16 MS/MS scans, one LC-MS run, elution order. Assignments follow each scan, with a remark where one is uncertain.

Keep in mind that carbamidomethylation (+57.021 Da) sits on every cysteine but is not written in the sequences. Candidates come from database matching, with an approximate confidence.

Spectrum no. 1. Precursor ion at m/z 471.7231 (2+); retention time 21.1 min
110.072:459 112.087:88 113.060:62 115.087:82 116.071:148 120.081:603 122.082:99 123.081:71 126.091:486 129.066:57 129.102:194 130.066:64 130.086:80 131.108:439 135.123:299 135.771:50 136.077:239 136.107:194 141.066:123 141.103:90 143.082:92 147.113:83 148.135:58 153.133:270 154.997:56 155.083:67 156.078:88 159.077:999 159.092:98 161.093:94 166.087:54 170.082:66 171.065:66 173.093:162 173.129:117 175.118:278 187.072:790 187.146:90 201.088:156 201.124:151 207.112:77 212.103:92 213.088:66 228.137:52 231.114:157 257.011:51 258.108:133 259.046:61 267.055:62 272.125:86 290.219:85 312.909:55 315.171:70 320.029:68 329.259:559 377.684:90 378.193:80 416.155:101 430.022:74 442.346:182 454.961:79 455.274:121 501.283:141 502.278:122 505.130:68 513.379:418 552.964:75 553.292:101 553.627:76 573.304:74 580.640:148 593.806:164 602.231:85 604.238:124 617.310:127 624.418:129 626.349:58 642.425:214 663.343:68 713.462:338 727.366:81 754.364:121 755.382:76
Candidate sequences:
  STHDYWK(+6) - 0.85
  another sequence or form - 0.15
Annotated peaks: 110.072 [imm. H] | 135.123 [y1-H2O] | 136.077 [imm. Y] | 136.107 [y1-NH3] | 153.133 [y1] | 159.092 [imm. W] | 161.093 [a2] | 377.684 [y5++] | 502.278 [y3] | 604.238 [b5] | 617.310 [y4] | 754.364 [y5]

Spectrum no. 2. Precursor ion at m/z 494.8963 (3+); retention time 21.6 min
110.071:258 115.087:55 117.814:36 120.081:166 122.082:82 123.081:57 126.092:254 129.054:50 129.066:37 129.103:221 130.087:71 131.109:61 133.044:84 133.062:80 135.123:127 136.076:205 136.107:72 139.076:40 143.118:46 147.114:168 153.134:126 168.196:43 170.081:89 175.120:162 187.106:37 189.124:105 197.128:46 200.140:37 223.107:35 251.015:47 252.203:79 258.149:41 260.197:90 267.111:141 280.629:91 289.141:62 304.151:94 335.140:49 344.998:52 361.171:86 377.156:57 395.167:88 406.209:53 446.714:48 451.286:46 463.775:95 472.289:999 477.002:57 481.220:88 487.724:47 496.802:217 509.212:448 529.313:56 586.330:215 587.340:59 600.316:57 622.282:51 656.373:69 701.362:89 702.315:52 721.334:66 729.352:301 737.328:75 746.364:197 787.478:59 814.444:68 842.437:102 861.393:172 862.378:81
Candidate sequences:
  HEQNIDCGGGYVK(+6) - 0.99
Annotated peaks: 110.071 [imm. H] | 133.044 [imm. C(cam)] | 135.123 [y1-H2O] | 136.076 [imm. Y] | 136.107 [y1-NH3] | 153.134 [y1] | 252.203 [y2] | 267.111 [b2] | 335.140 [int(GGGY)] | 377.156 [b3-H2O] | 395.167 [b3] | 472.289 [y4] | 481.220 [a4] | 509.212 [b4] | 529.313 [y5] | 586.330 [y6] | 737.328 [b6] | 746.364 [y7] | 861.393 [y8]

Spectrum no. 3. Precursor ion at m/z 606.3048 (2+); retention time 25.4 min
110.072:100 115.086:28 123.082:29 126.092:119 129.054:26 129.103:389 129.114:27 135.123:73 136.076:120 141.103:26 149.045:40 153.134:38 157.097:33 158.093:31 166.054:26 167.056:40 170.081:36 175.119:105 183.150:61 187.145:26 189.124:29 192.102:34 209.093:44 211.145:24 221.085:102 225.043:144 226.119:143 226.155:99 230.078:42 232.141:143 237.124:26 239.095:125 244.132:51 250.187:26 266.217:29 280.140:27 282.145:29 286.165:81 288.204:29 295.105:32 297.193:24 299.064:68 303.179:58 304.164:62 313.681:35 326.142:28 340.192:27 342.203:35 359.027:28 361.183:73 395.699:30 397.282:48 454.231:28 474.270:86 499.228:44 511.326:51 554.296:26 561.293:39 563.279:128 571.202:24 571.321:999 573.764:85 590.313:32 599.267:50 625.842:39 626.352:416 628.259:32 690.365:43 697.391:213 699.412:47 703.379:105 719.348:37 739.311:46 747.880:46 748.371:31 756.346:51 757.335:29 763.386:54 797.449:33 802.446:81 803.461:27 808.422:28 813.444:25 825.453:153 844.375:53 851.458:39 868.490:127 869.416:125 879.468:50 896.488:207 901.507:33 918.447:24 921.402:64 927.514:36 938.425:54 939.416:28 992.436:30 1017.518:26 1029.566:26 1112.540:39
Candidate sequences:
  VGSVLQEGCEK(+6) - 0.80
  another sequence or form - 0.20
Annotated peaks: 129.103 [a2] | 135.123 [y1-H2O] | 153.134 [y1] | 157.097 [b2] | 226.119 [b3-H2O] | 244.132 [b3] | 499.228 [y4] | 739.311 [y6-NH3] | 869.416 [y7] | 1112.540 [y10]

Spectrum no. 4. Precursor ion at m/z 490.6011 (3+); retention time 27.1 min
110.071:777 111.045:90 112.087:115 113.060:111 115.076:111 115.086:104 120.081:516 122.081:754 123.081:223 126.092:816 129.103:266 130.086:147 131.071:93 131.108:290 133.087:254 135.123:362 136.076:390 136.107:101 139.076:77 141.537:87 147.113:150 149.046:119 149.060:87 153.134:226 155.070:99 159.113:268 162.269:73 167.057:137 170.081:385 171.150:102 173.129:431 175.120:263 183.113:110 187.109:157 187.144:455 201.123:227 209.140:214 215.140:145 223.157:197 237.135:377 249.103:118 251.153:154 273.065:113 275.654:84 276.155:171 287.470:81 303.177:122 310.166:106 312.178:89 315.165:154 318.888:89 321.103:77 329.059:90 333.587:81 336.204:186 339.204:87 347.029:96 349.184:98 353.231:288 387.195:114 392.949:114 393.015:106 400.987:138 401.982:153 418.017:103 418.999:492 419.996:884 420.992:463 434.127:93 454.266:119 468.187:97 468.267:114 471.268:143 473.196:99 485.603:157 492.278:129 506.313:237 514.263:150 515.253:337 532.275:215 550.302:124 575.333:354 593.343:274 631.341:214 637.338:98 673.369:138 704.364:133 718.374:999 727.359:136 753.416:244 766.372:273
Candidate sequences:
  HVVK(mal)SISVQQEK via the M+2 peak - 0.90
Annotated peaks: 110.071 [imm. H] | 129.103 [y1-H2O] | 130.086 [y1-NH3] | 147.113 [y1] | 209.140 [a2] | 237.135 [b2] | 275.654 [b4++] | 276.155 [y2] | 310.166 [b5-H2O++] | 315.165 [int(SVQ)] | 336.204 [b3] | 514.263 [y4-H2O] | 515.253 [y4-NH3] | 532.275 [y4] | 550.302 [b4] | 631.341 [y5] | 637.338 [b5] | 718.374 [y6]

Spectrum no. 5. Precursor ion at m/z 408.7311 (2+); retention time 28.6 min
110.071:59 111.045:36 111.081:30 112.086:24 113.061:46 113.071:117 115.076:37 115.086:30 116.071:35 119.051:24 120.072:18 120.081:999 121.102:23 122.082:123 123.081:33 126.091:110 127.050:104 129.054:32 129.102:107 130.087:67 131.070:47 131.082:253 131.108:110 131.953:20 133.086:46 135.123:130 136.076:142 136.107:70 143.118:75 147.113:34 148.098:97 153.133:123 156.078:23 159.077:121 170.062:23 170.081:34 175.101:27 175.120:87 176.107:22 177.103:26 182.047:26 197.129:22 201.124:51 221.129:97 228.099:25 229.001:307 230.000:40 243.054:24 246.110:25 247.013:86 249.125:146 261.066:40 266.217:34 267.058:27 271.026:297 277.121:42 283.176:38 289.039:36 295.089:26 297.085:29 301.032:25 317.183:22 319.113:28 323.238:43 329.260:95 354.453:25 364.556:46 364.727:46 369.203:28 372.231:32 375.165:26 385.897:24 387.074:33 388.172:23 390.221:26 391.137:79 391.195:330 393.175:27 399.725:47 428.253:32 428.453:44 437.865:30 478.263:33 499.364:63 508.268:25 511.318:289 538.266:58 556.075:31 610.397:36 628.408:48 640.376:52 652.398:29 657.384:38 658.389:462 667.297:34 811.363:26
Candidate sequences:
  GTFTSGLK(+6) - 0.98
Annotated peaks: 120.081 [imm. F] | 131.082 [a2] | 135.123 [y1-H2O] | 136.107 [y1-NH3] | 153.133 [y1] | 159.077 [b2] | 197.129 [y4-NH3++] | 228.099 [int(TSG-H2O)] | 246.110 [int(TSG)] | 266.217 [y2] | 323.238 [y3] | 393.175 [int(FTSG)] | 399.725 [parent-H2O++] | 511.318 [y5] | 640.376 [y6-H2O] | 658.389 [y6]

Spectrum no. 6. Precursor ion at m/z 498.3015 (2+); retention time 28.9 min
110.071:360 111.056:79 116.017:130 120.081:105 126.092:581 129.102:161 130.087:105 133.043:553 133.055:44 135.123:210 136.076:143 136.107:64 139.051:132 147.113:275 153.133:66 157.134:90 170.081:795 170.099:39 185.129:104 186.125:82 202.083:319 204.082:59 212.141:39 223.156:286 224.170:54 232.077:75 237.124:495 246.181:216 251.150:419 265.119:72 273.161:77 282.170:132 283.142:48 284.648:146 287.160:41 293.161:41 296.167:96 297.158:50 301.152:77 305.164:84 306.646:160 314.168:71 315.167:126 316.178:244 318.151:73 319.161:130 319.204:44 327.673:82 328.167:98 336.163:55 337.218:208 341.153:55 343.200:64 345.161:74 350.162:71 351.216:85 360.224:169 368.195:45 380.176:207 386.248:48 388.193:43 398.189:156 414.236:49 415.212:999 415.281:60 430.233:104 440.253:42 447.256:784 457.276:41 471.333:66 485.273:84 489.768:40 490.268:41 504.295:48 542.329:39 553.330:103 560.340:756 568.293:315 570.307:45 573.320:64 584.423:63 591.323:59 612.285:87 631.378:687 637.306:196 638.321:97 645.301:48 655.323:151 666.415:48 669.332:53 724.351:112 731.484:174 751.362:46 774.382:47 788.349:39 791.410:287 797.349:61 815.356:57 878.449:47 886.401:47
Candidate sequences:
  TYFLK(+6)PSK(+6) - 0.60
  another sequence or form - 0.40
Annotated peaks: 120.081 [imm. F] | 135.123 [y1-H2O] | 136.076 [imm. Y] | 136.107 [y1-NH3] | 153.133 [y1] | 237.124 [a2] | 265.119 [b2] | 319.204 [y3-H2O] | 337.218 [y3] | 471.333 [y4] | 584.423 [y5] | 731.484 [y6]

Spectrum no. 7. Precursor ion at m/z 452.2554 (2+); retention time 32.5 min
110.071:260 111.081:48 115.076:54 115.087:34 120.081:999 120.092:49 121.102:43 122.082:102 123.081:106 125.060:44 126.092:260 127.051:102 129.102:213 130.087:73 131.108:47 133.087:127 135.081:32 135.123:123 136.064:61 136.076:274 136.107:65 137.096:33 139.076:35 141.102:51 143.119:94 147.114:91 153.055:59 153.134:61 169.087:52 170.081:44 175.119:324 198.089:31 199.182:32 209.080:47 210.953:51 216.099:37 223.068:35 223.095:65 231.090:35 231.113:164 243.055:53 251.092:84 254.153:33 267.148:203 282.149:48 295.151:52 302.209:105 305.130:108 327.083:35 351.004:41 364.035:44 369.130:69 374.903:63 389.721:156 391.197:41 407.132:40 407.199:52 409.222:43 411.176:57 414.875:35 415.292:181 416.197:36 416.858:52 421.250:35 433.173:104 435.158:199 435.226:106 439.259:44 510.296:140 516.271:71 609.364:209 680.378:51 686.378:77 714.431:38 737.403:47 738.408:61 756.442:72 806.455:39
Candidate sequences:
  FFVANTAK(+6) - 0.90
Annotated peaks: 120.081 [imm. F] | 135.123 [y1-H2O] | 136.107 [y1-NH3] | 153.134 [y1] | 267.148 [a2] | 421.250 [y4-H2O] | 439.259 [y4] | 510.296 [y5] | 609.364 [y6]

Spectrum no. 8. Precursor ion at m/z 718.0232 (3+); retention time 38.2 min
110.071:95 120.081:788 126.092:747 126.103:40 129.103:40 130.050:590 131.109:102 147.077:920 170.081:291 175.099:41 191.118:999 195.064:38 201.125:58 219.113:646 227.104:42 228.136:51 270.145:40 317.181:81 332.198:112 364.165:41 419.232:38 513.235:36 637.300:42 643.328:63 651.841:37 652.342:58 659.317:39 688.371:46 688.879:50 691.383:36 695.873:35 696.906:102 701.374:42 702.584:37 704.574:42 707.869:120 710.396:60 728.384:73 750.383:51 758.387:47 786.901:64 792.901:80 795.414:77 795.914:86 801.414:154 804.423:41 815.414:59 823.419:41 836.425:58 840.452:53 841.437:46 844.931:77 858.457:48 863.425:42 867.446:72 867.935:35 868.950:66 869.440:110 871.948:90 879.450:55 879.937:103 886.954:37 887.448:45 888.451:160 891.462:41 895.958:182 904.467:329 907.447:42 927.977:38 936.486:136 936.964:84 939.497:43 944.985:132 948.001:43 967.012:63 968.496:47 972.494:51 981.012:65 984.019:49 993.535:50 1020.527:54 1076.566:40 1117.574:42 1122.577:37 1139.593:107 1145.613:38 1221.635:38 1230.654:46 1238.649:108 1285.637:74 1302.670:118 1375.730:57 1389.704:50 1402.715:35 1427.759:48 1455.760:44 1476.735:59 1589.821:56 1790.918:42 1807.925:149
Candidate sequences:
  AFLSSPEHVNRPINGNGK(mal)Q via the M+1 peak - 0.90
Annotated peaks: 110.071 [imm. H] | 120.081 [imm. F] | 130.050 [y1-NH3] | 147.077 [y1] | 191.118 [a2] | 201.125 [int(LS)] | 219.113 [b2] | 227.104 [int(PE)] | 228.136 [int(IN)] | 332.198 [b3] | 364.165 [int(PEH)] | 419.232 [b4] | 801.414 [b15-H2O++] | 823.419 [y14++] | 858.457 [b16-H2O++] | 867.446 [b16++] | 886.954 [b17-H2O++] | 887.448 [b17-NH3++] | 895.958 [b17++] | 968.496 [b9] | 1221.635 [b11-NH3] | 1238.649 [b11] | 1402.715 [y12-NH3] | 1790.918 [b17]

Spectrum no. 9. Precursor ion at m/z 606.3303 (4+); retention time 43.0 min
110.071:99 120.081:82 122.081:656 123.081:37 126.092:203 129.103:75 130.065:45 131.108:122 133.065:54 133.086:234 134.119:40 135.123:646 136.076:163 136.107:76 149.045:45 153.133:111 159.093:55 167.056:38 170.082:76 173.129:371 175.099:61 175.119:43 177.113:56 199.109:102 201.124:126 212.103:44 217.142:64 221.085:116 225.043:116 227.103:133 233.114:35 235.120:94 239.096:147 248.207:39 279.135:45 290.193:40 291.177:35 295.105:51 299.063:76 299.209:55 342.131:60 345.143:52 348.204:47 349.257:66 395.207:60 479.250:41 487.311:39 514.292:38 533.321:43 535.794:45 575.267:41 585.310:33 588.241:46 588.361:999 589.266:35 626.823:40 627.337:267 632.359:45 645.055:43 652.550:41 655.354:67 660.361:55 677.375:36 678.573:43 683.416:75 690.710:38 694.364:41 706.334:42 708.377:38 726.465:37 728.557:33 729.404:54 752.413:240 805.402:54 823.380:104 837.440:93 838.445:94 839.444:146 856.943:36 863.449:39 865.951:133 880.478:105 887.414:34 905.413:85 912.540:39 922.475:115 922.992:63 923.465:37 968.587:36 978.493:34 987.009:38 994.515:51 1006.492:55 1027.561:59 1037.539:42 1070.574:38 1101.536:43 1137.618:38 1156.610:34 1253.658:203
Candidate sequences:
  IK(+6)PHLMSQEVPEDWDK(+6)QPVK(+6) - 0.90
Annotated peaks: 110.071 [imm. H] | 135.123 [y1-H2O] | 136.107 [y1-NH3] | 153.133 [y1] | 159.093 [imm. W] | 248.207 [b2] | 349.257 [y3] | 514.292 [y8++] | 535.794 [b9++] | 627.337 [y10++] | 726.465 [y6] | 805.402 [y13++] | 912.540 [y7] | 1027.561 [y8] | 1037.539 [b17++] | 1070.574 [b9] | 1156.610 [y9] | 1253.658 [y10]

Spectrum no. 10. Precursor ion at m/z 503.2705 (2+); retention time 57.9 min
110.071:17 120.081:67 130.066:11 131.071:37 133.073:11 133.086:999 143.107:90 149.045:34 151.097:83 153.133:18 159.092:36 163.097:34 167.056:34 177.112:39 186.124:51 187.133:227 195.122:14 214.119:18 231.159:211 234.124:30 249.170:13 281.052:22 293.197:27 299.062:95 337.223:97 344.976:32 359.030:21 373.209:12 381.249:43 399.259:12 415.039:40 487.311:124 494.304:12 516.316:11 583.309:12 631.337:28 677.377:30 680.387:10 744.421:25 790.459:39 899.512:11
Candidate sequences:
  NFLDSYIK(+6) - 0.65
  another sequence or form - 0.35
Annotated peaks: 120.081 [imm. F] | 153.133 [y1] | 234.124 [a2] | 516.316 [y4] | 631.337 [y5] | 744.421 [y6]

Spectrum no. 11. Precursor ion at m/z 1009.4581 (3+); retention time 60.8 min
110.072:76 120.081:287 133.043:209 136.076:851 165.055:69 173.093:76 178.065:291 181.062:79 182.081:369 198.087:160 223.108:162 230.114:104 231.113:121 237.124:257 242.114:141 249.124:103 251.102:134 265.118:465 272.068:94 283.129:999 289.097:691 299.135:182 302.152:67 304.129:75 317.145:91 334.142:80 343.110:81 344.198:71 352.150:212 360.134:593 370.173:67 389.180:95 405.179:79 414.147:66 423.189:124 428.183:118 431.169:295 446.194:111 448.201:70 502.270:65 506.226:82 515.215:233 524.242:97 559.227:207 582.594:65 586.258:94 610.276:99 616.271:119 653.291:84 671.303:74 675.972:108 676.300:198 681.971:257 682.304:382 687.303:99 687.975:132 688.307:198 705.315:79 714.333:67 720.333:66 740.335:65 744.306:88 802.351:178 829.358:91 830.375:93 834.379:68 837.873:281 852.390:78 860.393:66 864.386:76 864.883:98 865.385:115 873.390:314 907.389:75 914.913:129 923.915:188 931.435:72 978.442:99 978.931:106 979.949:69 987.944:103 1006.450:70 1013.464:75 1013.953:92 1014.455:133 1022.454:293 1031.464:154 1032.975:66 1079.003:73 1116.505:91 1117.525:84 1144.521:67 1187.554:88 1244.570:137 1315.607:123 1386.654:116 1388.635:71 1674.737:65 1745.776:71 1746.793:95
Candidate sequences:
  CQAAQGQYVHTGSSGAAATQSLFTASYTY - 0.99
Annotated peaks: 110.072 [imm. H] | 120.081 [imm. F] | 133.043 [a1] | 136.076 [imm. Y] | 173.093 [int(AT)] | 182.081 [y1] | 223.108 [int(SY-CO)] | 230.114 [int(TQ)] | 231.113 [int(FT-H2O)] | 249.124 [int(FT)] | 251.102 [int(SY)] | 265.118 [y2-H2O] | 272.068 [b2-NH3] | 283.129 [y2] | 289.097 [b2] | 299.135 [int(TQS-H2O)] | 317.145 [int(TQS)] | 334.142 [int(SYT-H2O)] | 343.110 [b3-NH3] | 352.150 [int(SYT)] | 360.134 [b3] | 414.147 [b4-NH3] | 423.189 [int(TASY)] | 428.183 [y3-H2O] | 431.169 [b4] | 446.194 [y3] | 515.215 [y4-H2O] | 559.227 [b5] | 586.258 [y5-H2O] | 687.303 [y6-H2O] | 705.315 [y6] | 744.306 [b7] | 802.351 [b16++] | 829.358 [b17-NH3++] | 834.379 [y7-H2O] | 837.873 [b17++] | 852.390 [y7] | 864.386 [b18-H2O++] | 864.883 [b18-NH3++] | 865.385 [b18-NH3++ 13C] | 873.390 [b18++] | 907.389 [b8] | 914.913 [b19-H2O++] | 923.915 [b19++] | 978.931 [b20-H2O++] | 987.944 [b20++] | 1006.450 [b9] | 1022.454 [b21-H2O++] | 1031.464 [b21++] | 1079.003 [b22-H2O++] | 1244.570 [b11] | 1674.737 [b17] | 1745.776 [b18] | 1746.793 [b18 13C]

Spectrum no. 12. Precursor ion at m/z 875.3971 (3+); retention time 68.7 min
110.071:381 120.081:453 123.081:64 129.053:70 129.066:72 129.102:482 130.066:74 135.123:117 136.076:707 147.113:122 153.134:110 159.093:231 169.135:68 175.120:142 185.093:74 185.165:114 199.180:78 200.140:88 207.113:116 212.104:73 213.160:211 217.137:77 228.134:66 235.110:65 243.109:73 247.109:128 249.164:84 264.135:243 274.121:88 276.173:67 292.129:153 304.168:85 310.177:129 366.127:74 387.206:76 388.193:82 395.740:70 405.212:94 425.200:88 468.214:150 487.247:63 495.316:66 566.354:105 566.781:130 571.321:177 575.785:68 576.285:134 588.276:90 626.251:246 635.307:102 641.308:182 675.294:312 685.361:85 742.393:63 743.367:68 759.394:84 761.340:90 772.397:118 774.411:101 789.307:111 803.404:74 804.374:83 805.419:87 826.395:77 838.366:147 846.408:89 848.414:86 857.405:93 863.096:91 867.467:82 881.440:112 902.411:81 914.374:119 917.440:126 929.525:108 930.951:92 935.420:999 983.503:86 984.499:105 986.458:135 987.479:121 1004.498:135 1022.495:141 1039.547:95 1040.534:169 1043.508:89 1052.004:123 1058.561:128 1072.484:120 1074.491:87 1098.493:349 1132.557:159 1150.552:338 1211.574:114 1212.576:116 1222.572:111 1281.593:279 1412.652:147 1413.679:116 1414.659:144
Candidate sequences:
  AYLTVHSYSQMMLYPYSYDYK via the M+1 peak - 0.90
Annotated peaks: 110.071 [imm. H] | 129.102 [y1-H2O] | 136.076 [imm. Y] | 147.113 [y1] | 207.113 [a2] | 235.110 [b2] | 310.177 [y2] | 425.200 [y3] | 468.214 [y7++] | 566.781 [b10-H2O++] | 575.785 [b10++] | 576.285 [b10++ 13C] | 588.276 [y4] | 626.251 [int(PYSYD)] | 641.308 [b11++] | 675.294 [y5] | 685.361 [b6] | 772.397 [b7] | 789.307 [int(PYSYDY)] | 838.366 [y6] | 917.440 [b8-H2O] | 935.420 [y7] | 1004.498 [b9-H2O] | 1022.495 [b9] | 1098.493 [y8] | 1132.557 [b10-H2O] | 1150.552 [b10] | 1211.574 [y9] | 1212.576 [y9 13C] | 1281.593 [b11] | 1412.652 [b12]

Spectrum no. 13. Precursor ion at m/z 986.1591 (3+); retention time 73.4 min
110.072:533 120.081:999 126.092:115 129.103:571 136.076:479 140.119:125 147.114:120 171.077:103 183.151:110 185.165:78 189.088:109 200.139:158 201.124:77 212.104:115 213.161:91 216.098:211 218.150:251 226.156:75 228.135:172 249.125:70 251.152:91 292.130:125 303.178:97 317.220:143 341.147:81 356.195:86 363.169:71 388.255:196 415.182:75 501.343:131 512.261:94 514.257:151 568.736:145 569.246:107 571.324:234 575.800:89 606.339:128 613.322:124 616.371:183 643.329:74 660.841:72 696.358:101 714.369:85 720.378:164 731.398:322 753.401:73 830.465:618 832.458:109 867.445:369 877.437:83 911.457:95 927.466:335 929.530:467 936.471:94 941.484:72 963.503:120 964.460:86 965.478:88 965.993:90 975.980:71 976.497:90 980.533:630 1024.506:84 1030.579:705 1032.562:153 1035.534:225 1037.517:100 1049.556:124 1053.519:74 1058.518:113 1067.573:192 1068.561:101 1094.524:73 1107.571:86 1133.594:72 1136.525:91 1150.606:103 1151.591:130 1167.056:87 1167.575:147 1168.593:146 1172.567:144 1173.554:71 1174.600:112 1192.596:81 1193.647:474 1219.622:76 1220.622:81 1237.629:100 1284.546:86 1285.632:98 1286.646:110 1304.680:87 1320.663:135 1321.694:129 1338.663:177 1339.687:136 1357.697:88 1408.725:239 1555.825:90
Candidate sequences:
  GK(mal)QIHN(deam)FISTSTFSQYTVVDDIAVAK - 0.60
  GK(mal)Q(deam)IHNFISTSTFSQYTVVDDIAVAK - 0.30
  another sequence or form - 0.10
Annotated peaks (first sequence): 110.072 [imm. H] | 120.081 [imm. F] | 129.103 [y1-H2O] | 136.076 [imm. Y] | 147.114 [y1] | 200.139 [y2-H2O] | 201.124 [y2-NH3] | 218.150 [y2] | 317.220 [y3] | 363.169 [int(FSQ)] | 388.255 [y4] | 415.182 [int(DDIA)] | 501.343 [y5] | 616.371 [y6] | 696.358 [y13-NH3++] | 714.369 [y7-NH3] | 731.398 [y7] | 830.465 [y8] | 929.530 [y9] | 1030.579 [y10] | 1094.524 [b9-H2O] | 1193.647 [y11] | 1304.680 [y12-NH3] | 1321.694 [y12] | 1408.725 [y13] | 1555.825 [y14]

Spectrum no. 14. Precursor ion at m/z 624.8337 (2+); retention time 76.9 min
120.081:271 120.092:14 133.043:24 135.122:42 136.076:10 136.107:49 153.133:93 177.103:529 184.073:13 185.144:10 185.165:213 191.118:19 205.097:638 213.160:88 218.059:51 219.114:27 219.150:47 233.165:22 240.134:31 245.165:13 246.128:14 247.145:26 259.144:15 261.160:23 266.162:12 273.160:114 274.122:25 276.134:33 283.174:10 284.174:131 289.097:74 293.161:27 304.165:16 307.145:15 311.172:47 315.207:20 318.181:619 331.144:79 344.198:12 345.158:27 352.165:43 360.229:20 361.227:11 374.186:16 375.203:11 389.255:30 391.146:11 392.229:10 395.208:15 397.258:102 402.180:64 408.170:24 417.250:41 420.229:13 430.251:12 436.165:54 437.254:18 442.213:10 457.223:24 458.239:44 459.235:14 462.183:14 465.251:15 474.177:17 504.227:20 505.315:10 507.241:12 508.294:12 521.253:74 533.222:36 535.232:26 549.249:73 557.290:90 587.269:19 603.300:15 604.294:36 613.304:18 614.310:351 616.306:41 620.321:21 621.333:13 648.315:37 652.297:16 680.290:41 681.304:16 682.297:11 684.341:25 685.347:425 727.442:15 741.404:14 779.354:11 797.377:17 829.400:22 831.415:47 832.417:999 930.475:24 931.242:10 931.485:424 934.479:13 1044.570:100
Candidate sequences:
  GFLVFAGCLMK(+6) - 0.99
Annotated peaks: 120.081 [imm. F] | 133.043 [imm. C(cam)] | 135.122 [y1-H2O] | 136.107 [y1-NH3] | 153.133 [y1] | 177.103 [a2] | 185.165 [int(LV-CO)] | 191.118 [int(FA-CO)] | 205.097 [b2] | 213.160 [int(LV)] | 218.059 [int(GC)] | 219.114 [int(FA)] | 219.150 [int(VF-CO)] | 233.165 [int(FL-CO)] | 246.128 [int(CL-CO)] | 247.145 [int(VF)] | 261.160 [int(FL)] | 266.162 [y2-H2O] | 274.122 [int(CL)] | 276.134 [int(FAG)] | 284.174 [y2] | 289.097 [int(AGC)] | 318.181 [b3] | 331.144 [int(GCL)] | 360.229 [int(FLV)] | 375.203 [int(VFAG)] | 389.255 [a4] | 397.258 [y3] | 402.180 [int(AGCL)] | 417.250 [b4] | 436.165 [int(FAGC)] | 462.183 [int(GCLM)] | 557.290 [y4] | 614.310 [y5] | 685.347 [y6] | 832.417 [y7] | 931.485 [y8] | 1044.570 [y9]

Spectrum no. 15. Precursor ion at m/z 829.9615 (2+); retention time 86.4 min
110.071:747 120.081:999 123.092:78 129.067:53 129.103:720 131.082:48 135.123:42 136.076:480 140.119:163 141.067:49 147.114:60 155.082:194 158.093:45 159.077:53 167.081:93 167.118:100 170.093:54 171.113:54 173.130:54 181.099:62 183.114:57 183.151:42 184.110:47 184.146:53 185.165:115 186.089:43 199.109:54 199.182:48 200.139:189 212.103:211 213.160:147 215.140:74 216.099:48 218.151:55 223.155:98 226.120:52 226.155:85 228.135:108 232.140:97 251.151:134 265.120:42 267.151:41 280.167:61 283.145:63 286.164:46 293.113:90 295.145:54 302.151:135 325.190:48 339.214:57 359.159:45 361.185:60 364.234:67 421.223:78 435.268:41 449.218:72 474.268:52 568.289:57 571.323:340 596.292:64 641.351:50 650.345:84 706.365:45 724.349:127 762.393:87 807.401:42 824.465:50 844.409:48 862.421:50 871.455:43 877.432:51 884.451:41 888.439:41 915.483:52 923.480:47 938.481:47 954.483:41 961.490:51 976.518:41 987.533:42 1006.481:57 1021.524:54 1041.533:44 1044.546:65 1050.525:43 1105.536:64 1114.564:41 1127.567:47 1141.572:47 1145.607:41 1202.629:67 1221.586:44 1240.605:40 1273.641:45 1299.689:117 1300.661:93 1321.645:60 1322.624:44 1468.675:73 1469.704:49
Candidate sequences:
  VIFPGTGYLCLVWK(+6) - 0.80
  another sequence or form - 0.20
Annotated peaks: 120.081 [imm. F] | 135.123 [y1-H2O] | 136.076 [imm. Y] | 185.165 [a2] | 213.160 [b2] | 216.099 [int(GTG)] | 302.151 [int(FPG)] | 339.214 [y2] | 641.351 [y11-H2O++] | 650.345 [y11++] | 824.465 [y6] | 987.533 [y7] | 1044.546 [y8] | 1145.607 [y9] | 1202.629 [y10] | 1299.689 [y11]

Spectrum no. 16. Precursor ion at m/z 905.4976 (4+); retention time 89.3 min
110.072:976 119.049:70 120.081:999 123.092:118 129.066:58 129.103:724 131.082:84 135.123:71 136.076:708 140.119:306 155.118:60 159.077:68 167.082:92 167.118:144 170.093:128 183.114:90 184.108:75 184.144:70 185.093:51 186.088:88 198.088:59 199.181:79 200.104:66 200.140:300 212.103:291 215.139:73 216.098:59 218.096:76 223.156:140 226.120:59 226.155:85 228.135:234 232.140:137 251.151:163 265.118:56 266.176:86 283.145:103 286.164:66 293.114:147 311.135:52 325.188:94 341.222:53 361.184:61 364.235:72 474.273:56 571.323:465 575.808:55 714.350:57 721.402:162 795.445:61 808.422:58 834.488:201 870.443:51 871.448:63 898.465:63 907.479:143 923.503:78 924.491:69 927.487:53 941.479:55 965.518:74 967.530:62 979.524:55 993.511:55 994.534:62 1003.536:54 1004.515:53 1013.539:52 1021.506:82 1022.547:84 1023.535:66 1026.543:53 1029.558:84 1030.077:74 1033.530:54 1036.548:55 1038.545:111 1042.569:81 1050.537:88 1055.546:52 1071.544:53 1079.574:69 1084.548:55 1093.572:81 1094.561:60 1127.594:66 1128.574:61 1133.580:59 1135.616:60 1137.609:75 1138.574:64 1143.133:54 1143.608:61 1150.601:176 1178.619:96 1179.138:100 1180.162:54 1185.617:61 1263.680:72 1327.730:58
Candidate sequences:
  HVTVIGGGLMGAGIAQVAAATGHTVVLVDQTEDILAK(+6) - 0.90
Annotated peaks: 110.072 [imm. H] | 135.123 [y1-H2O] | 186.088 [int(GAG)] | 228.135 [int(IGG)] | 575.808 [b13++] | 721.402 [b8] | 795.445 [y7] | 808.422 [b18-NH3++] | 834.488 [b9] | 923.503 [y8] | 965.518 [b10] | 1004.515 [b11-H2O] | 1021.506 [y9-NH3] | 1022.547 [b11] | 1026.543 [b23-H2O++] | 1029.558 [y20++] | 1038.545 [y9] | 1093.572 [b12] | 1135.616 [b25++] | 1137.609 [y10] | 1143.133 [y22++] | 1150.601 [b13] | 1263.680 [b14] | 1327.730 [y27++]

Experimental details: Sample species: Mus musculus. The study asks how the mitochondrial enzyme ACSF3 drives daily rhythms of protein lysine malonylation and hepatic metabolism. Livers from control shRNA and Acsf3 knockdown mice were collected around the clock, spiked with a common heavy SILAC liver reference, and malonylated peptides were enriched and quantified. Liver extracts in 8 M urea with inhibitors, mixed with heavy SILAC reference, reduced, alkylated, LysC/trypsin digested, HLB desalted; anti-malonyl-lysine immunoaffinity enrichment; nanoLC C18 90-min gradient on Orbitrap Exploris 480. Conditions of this sample: material: liver; genotype: Acsf3 knockdown (sh-Acsf3); time: 21 hour; extract: anti-malonyl-lysine antibody enrichment; spike-in: heavy SILAC liver reference mix. Protein cleavage by trypsin. The instrument was Orbitrap Exploris 480, and the fragmentation method was HCD.